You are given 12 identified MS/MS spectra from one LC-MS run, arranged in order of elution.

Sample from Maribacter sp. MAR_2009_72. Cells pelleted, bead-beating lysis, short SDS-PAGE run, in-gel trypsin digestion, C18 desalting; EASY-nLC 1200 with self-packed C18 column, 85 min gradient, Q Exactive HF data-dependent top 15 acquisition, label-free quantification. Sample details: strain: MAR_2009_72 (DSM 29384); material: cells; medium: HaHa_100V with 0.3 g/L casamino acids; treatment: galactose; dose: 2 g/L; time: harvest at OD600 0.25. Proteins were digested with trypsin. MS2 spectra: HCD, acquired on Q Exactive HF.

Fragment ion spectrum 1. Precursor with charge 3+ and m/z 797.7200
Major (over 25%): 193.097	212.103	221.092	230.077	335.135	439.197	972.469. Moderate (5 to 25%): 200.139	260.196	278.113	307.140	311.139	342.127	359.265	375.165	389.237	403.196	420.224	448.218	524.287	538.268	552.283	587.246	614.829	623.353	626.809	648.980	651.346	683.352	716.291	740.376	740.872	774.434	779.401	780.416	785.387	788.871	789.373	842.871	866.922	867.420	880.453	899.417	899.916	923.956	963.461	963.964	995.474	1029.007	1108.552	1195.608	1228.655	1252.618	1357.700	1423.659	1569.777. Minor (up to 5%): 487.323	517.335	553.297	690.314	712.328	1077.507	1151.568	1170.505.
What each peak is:
260.196 → y(2)
389.237 → y(3)
517.335 → y(4)
774.434 → y(6)
1228.655 → y(10)
614.829 → y(10)²⁺
1357.700 → y(11)
1569.777 → y(13)
785.387 → y(13)²⁺
866.922 → y(14)²⁺
972.469 → y(16)²⁺
1029.007 → y(17)²⁺
221.092 → b(2)
335.135 → b(3)
448.218 → b(4)
963.461 → y(16)-H2O²⁺
963.964 → y(16)-NH3²⁺
193.097 → a(2)
307.140 → a(3)
420.224 → a(4)
212.103 → int PN
230.077 → int ND
278.113 → int YN
342.127 → int PDE
375.165 → int PNY
587.246 → int PNYPD
712.328 → int PKNDQE
716.291 → int PNYPDE
867.420 → y(14)²⁺+i
First choice: GYNLPNYPDEPKNDQEKEIK
Probability: 0.99
Error: -0.4 ppm
Cleavages seen: 11 of 19

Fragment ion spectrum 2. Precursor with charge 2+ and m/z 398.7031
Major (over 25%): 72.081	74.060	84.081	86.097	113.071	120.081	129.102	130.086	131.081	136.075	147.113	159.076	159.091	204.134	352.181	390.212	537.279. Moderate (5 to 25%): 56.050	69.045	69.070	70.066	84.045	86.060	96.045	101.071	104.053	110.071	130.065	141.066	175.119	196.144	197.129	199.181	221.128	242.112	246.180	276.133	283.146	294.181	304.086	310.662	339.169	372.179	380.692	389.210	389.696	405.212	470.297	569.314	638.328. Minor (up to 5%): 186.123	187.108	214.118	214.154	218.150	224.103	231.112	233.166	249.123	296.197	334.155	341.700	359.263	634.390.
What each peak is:
147.113 → y(1)
204.134 → y(2)
390.212 → y(3)
537.279 → y(4)
638.328 → y(5)
159.076 → b(2)
129.102 → y(1)-H2O
130.086 → y(1)-NH3
186.123 → y(2)-H2O
187.108 → y(2)-NH3
310.662 → y(5)-H2O²⁺
141.066 → b(2)-H2O
242.112 → b(3)-H2O
131.081 → a(2)
389.696 → prec-H2O²⁺
74.060 → imm(T)
84.081 → imm(K-NH3)
120.081 → imm(F)
159.091 → imm(W)
First choice: GTTFWGK
Probability: 0.99
Error: +0.1 ppm
Cleavages seen: 5 of 6

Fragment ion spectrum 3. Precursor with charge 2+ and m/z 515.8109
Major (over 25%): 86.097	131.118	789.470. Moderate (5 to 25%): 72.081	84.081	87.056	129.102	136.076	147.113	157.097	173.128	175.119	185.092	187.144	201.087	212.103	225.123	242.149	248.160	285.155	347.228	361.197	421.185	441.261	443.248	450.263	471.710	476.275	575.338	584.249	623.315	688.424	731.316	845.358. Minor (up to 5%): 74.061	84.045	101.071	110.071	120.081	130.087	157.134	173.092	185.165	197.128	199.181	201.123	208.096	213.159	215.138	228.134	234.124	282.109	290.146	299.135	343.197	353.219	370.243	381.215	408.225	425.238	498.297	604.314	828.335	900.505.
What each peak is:
147.113 → y(1)
248.160 → y(2)
347.228 → y(3)
476.275 → y(4)
575.338 → y(5)
688.424 → y(6)
789.470 → y(7)
242.149 → b(2)
343.197 → b(3)
129.102 → y(1)-H2O
130.087 → y(1)-NH3
900.505 → y(8)-NH3
450.263 → y(8)-H2O²⁺
225.123 → b(2)-NH3
173.128 → int VT-CO
185.165 → int LV-CO
187.144 → int TL-CO
197.128 → int TL-H2O
201.123 → int VT
213.159 → int LV
215.138 → int TL
443.248 → int TLVE
72.081 → imm(V)
74.061 → imm(T)
84.045 → imm(E-H2O)
84.081 → imm(K-NH3)
86.097 → imm(L/I)
101.071 → imm(Q)
First choice: LQTLVEVTK
Probability: 0.99
Error: +0.2 ppm
Cleavages seen: 7 of 8

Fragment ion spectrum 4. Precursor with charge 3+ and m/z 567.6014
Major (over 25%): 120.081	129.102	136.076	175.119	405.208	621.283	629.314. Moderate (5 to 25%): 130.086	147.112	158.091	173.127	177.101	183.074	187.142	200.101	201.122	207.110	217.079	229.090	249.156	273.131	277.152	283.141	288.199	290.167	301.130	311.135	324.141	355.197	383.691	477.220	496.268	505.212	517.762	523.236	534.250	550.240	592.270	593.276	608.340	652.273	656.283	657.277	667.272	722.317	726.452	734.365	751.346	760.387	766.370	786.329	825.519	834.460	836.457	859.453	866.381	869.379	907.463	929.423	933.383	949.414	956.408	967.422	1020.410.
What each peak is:
175.119 → y(1)
405.208 → y(3)
534.250 → y(4)
621.283 → y(5)
734.365 → y(6)
200.101 → b(2)
523.236 → b(4)
652.273 → b(5)
751.346 → b(6)
866.381 → b(7)
967.422 → b(8)
158.091 → y(1)-NH3
183.074 → b(2)-NH3
949.414 → b(8)-H2O
First choice: AQWHEVDTLSETER
Probability: 0.99
Error: +1.3 ppm
Cleavages seen: 10 of 13

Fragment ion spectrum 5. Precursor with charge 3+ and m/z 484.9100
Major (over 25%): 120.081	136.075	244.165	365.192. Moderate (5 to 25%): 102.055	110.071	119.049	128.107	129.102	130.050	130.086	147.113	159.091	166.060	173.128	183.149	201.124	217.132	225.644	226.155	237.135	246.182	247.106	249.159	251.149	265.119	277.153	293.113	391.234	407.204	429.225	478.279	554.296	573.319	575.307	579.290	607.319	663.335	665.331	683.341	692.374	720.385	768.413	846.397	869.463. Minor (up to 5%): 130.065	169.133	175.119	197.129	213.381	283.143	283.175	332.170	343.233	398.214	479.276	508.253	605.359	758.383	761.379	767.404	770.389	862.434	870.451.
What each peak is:
147.113 → y(1)
244.165 → y(2)
391.234 → y(3)
554.296 → y(4)
683.341 → y(5)
846.397 → y(6)
237.135 → b(2)
365.192 → b(3)
478.279 → b(4)
607.319 → b(5)
770.389 → b(6)
129.102 → y(1)-H2O
130.086 → y(1)-NH3
226.155 → y(2)-H2O
665.331 → y(5)-H2O
265.119 → int EY-CO
293.113 → int EY
508.253 → int HQLE
102.055 → imm(E)
110.071 → imm(H)
120.081 → imm(F)
136.075 → imm(Y)
First choice: VHQLEYEYFPK
Probability: 0.99
Error: -0.2 ppm
Cleavages seen: 9 of 10

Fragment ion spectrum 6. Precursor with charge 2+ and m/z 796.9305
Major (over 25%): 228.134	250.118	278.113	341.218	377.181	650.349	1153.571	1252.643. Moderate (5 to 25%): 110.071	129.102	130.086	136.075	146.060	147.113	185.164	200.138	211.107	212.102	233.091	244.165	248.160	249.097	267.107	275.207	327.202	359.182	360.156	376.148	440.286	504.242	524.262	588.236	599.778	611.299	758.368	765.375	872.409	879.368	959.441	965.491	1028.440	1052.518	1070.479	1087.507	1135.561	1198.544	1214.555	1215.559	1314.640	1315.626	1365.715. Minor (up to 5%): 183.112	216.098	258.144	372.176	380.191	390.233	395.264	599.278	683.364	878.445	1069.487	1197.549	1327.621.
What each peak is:
147.113 → y(1)
275.207 → y(2)
390.233 → y(3)
650.349 → y(5)
765.375 → y(6)
965.491 → y(8)
1052.518 → y(9)
1153.571 → y(10)
1252.643 → y(11)
1365.715 → y(12)
683.364 → y(12)²⁺
228.134 → b(2)
341.218 → b(3)
440.286 → b(4)
129.102 → y(1)-H2O
130.086 → y(1)-NH3
1135.561 → y(10)-H2O
211.107 → b(2)-NH3
200.138 → a(2)
327.202 → int NIV
376.148 → int DPY
504.242 → int PYDK
136.075 → imm(Y)
First choice: INIVTSSIDPYDKK
Probability: 0.99
Error: +0.4 ppm
Cleavages seen: 10 of 13
Probable second peptide in the scan: NYVQQSNFSFETK, charge 2, m/z 796.37; its peaks: y(2) 248.160, b(2) 278.113, b(3) 377.181, y(5) 611.299, y(6) 758.368, y(7) 872.409, y(8) 959.441, y(9) 1087.507, y(10) 1215.559

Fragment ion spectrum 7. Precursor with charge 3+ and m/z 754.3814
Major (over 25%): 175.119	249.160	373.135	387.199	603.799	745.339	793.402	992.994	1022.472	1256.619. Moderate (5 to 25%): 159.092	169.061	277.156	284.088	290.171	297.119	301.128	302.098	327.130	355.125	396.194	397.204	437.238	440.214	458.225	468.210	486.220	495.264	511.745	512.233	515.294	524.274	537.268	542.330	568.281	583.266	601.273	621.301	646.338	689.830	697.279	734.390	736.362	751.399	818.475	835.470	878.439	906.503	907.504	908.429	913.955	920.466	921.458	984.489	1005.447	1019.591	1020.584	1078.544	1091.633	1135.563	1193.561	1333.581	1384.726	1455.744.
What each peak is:
537.268 → y(5)
751.399 → y(7)
1256.619 → y(12)
1384.726 → y(13)
1455.744 → y(14)
878.439 → y(17)²⁺
913.955 → y(18)²⁺
992.994 → y(20)²⁺
277.156 → b(2)
984.489 → y(20)-NH3²⁺
249.160 → a(2)
301.128 → int GGW
159.092 → imm(W)
First choice: YIGTAGGWAKPSTGYTLMSTAK
Probability: 0.90
Error: +1.1 ppm
Cleavages seen: 8 of 21
Probable second peptide in the scan: EGDAINDFMKPDR, charge 2, m/z 754.35; its peaks: y(1) 175.119, b(3) 302.098, b(4) 373.135, y(3) 387.199, b(5) 486.220, y(4) 515.294, y(5) 646.338, y(6) 793.402, y(7) 908.429, y(8) 1022.472, y(9) 1135.563

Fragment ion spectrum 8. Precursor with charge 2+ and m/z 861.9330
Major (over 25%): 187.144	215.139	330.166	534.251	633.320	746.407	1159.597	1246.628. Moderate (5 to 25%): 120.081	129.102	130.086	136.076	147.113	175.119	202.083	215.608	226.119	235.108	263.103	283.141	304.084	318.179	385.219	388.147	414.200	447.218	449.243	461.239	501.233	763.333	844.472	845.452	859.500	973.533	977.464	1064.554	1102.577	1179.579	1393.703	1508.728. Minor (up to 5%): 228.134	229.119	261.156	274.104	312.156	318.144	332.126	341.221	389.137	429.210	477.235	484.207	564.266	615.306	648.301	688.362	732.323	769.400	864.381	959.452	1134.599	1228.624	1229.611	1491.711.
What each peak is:
147.113 → y(1)
261.156 → y(2)
318.179 → y(3)
447.218 → y(4)
534.251 → y(5)
633.320 → y(6)
746.407 → y(7)
859.500 → y(8)
973.533 → y(9)
1102.577 → y(10)
1159.597 → y(11)
1246.628 → y(12)
1393.703 → y(13)
1508.728 → y(14)
215.139 → b(2)
330.166 → b(3)
477.235 → b(4)
564.266 → b(5)
864.381 → b(8)
977.464 → b(9)
129.102 → y(1)-H2O
130.086 → y(1)-NH3
429.210 → y(4)-H2O
615.306 → y(6)-H2O
1228.624 → y(12)-H2O
1229.611 → y(12)-NH3
1491.711 → y(14)-NH3
312.156 → b(3)-H2O
732.323 → b(7)-H2O
959.452 → b(9)-H2O
187.144 → a(2)
449.243 → a(4)
228.134 → int NI
229.119 → int LD
235.108 → int FS
263.103 → int DF
274.104 → int SGE
341.221 → int NII
388.147 → int SGEN
414.200 → int GENI
120.081 → imm(F)
First choice: TLDFSGENIIVSEGNK
Probability: 0.99
Error: +2.5 ppm
Cleavages seen: 14 of 15

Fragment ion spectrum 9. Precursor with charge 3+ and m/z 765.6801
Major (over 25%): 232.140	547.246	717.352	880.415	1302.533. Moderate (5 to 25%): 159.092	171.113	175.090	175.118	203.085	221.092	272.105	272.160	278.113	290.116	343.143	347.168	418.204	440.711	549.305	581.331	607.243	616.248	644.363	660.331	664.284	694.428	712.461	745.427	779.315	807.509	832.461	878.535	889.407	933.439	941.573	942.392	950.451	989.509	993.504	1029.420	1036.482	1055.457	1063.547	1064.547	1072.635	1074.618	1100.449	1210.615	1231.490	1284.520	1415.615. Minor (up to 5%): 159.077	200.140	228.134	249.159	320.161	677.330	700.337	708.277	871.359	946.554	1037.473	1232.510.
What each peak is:
175.118 → y(1)
232.140 → y(2)
347.168 → y(3)
418.204 → y(4)
547.246 → y(5)
660.331 → y(6)
717.352 → y(7)
880.415 → y(8)
440.711 → y(8)²⁺
993.504 → y(9)
1064.547 → y(10)
203.085 → b(2)
290.116 → b(3)
1029.420 → b(9)
1231.490 → b(11)
616.248 → b(11)²⁺
1302.533 → b(12)
1415.615 → b(13)
700.337 → y(7)-NH3
272.105 → b(3)-H2O
343.143 → b(4)-H2O
607.243 → b(11)-H2O²⁺
1284.520 → b(12)-H2O
175.090 → a(2)
159.077 → int SA
171.113 → int GI
221.092 → int YG
First choice: AMSAYDKDFSDAIYGIEADGR
Probability: 0.99
Error: +1.0 ppm
Cleavages seen: 13 of 20

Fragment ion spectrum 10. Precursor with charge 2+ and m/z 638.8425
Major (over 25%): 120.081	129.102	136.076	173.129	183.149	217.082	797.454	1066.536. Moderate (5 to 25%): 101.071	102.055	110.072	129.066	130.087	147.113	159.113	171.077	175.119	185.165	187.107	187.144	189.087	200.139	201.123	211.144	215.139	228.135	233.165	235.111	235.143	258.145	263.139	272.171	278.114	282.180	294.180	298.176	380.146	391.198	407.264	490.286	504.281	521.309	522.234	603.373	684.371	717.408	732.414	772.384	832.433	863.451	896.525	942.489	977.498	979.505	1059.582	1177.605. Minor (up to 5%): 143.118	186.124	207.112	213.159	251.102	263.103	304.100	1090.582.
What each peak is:
147.113 → y(1)
490.286 → y(4)
603.373 → y(5)
732.414 → y(6)
863.451 → y(7)
977.498 → y(8)
1090.582 → y(9)
1177.605 → y(10)
187.107 → b(2)
129.102 → y(1)-H2O
130.087 → y(1)-NH3
258.145 → y(2)-H2O
282.180 → b(3)-H2O
159.113 → a(2)
102.055 → imm(E)
First choice: VSINMEITIEK
Probability: 0.90
Error: -3.1 ppm
Cleavages seen: 8 of 10

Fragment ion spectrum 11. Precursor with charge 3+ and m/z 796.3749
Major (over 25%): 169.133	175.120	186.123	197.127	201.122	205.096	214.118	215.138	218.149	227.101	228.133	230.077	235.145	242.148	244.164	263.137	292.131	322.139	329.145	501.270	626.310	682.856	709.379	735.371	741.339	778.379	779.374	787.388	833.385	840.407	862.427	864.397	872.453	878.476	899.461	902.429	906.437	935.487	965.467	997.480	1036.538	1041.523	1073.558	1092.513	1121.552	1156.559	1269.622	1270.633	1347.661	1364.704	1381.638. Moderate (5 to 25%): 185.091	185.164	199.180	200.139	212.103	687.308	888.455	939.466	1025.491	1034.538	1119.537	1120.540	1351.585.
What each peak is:
218.149 → y(2)
626.310 → y(6)
741.339 → y(7)
840.407 → y(8)
939.466 → y(9)
1036.538 → y(10)
1381.638 → y(13)
833.385 → y(15)²⁺
1120.540 → y(21)²⁺
205.096 → b(2)
292.131 → b(3)
1351.585 → b(12)
200.139 → y(2)-H2O
201.122 → y(2)-NH3
322.139 → int FSS
First choice: FGSMISVHFTDEPVVDFSSSAK
Probability: 0.90
Error: -5.1 ppm
Cleavages seen: 11 of 21

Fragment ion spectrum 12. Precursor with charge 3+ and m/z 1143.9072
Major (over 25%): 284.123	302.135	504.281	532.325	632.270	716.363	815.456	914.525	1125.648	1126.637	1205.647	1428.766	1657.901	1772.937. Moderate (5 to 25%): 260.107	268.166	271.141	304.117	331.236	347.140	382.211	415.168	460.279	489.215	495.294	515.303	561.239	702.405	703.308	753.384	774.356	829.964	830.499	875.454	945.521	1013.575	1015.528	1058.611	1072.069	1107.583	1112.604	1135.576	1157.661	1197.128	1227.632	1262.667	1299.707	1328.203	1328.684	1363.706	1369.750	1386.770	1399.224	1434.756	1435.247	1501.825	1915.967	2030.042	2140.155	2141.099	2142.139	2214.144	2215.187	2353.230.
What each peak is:
331.236 → y(3)
460.279 → y(4)
702.405 → y(6)
830.499 → y(7)
945.521 → y(8)
1058.611 → y(9)
1157.661 → y(10)
1386.770 → y(12)
1501.825 → y(13)
1657.901 → y(15)
1328.684 → y(24)²⁺
1435.247 → y(27)²⁺
302.135 → b(3)
561.239 → b(5)
632.270 → b(6)
703.308 → b(7)
774.356 → b(8)
1369.750 → y(12)-NH3
284.123 → b(3)-H2O
415.168 → b(4)-H2O
268.166 → int PVA
271.141 → int QAA
347.140 → int SMQ
382.211 → int NPVA
495.294 → int PVALN
First choice: DVSMQAAAM(+15.99)NPVALNENGVDQTVIDKEIEIAK
Probability: 0.90
Error: +5.7 ppm
Cleavages seen: 15 of 31